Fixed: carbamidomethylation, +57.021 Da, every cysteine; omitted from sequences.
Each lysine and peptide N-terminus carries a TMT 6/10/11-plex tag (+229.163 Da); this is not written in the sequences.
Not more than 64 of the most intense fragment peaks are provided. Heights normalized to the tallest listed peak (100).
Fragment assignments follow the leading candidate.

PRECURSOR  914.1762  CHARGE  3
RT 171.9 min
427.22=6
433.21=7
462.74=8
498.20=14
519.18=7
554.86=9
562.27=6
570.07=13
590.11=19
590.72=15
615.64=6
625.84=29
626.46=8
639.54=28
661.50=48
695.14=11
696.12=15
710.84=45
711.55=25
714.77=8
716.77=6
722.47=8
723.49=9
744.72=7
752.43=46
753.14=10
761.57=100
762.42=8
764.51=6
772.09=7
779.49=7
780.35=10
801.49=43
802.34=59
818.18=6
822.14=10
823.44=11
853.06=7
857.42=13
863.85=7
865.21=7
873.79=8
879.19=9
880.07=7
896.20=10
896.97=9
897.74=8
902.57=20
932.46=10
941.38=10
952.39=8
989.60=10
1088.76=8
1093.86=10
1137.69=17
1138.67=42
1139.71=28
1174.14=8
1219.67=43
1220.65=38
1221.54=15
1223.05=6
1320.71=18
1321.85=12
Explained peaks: y8+ = 823.44, y9+ = 952.39, y12+ = 1219.67, y13+ = 1320.71, y18++ = 873.79, b15++ = 761.57, b6-H2O+ = 764.51, b15-H2O++ = 752.43, y14++ or b14++ = 710.84
Candidate peptides:
1. APPSTVAAAIAAAVTPVAEPVADTLAH (probable, 90%)
Theoretical neutral mass: 2739.5010 Da
Precursor error: +2.1 ppm
Explained intensity: 27%
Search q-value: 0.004
Species: Paratrimastix pyriformis
Peptide ends: one end was not made by the enzyme
Residues the ladder does not order: A1-A9, I10-V14, P16-A18, P20-H27

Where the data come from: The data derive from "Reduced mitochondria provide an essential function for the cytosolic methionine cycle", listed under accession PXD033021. The sample was sourced from Paratrimastix pyriformis. Experimental condition: material: cells; tmt channels: differential centrifugation subcellular fractions (LOPIT). The protease used was trypsin. Fragment spectra were generated by CID and measured on Orbitrap Fusion. The fragment scans are low resolution (about ±0.5 m/z).